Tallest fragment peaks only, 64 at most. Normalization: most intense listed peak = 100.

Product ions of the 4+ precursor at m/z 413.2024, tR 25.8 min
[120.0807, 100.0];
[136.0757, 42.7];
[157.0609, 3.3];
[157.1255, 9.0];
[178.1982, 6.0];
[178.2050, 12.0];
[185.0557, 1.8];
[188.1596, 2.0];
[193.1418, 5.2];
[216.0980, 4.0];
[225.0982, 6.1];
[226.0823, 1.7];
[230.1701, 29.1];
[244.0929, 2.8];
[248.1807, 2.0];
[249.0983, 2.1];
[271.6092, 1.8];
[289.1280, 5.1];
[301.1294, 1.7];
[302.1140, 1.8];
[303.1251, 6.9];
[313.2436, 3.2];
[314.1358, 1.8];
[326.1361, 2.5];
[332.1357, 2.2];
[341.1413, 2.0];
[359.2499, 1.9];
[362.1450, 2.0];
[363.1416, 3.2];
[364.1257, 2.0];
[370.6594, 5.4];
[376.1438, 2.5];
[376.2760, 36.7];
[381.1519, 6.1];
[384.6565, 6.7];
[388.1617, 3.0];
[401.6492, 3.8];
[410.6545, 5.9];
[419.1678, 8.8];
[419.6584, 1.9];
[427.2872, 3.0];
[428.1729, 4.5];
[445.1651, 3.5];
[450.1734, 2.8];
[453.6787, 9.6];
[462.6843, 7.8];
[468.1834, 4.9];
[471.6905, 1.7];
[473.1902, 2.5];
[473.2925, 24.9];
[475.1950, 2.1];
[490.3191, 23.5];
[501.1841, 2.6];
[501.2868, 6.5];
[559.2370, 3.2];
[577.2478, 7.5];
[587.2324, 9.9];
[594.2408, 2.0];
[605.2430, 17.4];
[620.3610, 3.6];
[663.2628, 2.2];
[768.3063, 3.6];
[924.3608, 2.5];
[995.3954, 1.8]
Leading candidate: NEHSHYSSAFNK[TMT6plex], firm
Mods: a TMT 6/10/11-plex tag on K12
Formula: C69[13C]4H105N20[15N]O23
Bond coverage: 9 of 11
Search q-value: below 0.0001
Protein's organism: Mus musculus
Measured neutral mass: 1648.780 Da
Annotation: 120.0807: immonium F | 136.0757: immonium Y | 216.0980: a2+ | 225.0982: internal-HS | 226.0823: b2-H2O+ | 230.1701: intact tag | 244.0929: b2+ | 301.1294: internal-HY | 303.1251: b5++ | 359.2499: y1-NH3+ | 363.1416: b3-H2O+ | 364.1257: b3-NH3+ | 376.1438: b6-NH3++ | 376.2760: y1+ | 381.1519: b3+ | 384.6565: b6++ | 388.1617: internal-SHY | 419.1678: b7-H2O++ | 419.6584: b7-NH3++ | 428.1729: b7++ | 450.1734: b4-H2O+ | 462.6843: b8-H2O++ | 468.1834: b4+ | 471.6905: b8++ | 473.2925: y2-NH3+ | 475.1950: internal-SHYS | 490.3191: y2+ | 577.2478: a5+ | 587.2324: b5-H2O+ | 605.2430: b5+ | 620.3610: y3-NH3+ | 768.3063: b6+ | 924.3608: b8-H2O+ | 995.3954: b9-H2O+

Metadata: The sample was sourced from Mus musculus. Conditions of this sample: run type: fraction series; material: liver; genotype: Hlcs floxed; time: 24 h fasted; tmt mix: eGFP-injected control and iCre-injected Hlcs liver knockout; fraction: 20. The protease used was trypsin. Fragmentation was carried out by HCD, with Orbitrap Fusion Lumos as the instrument.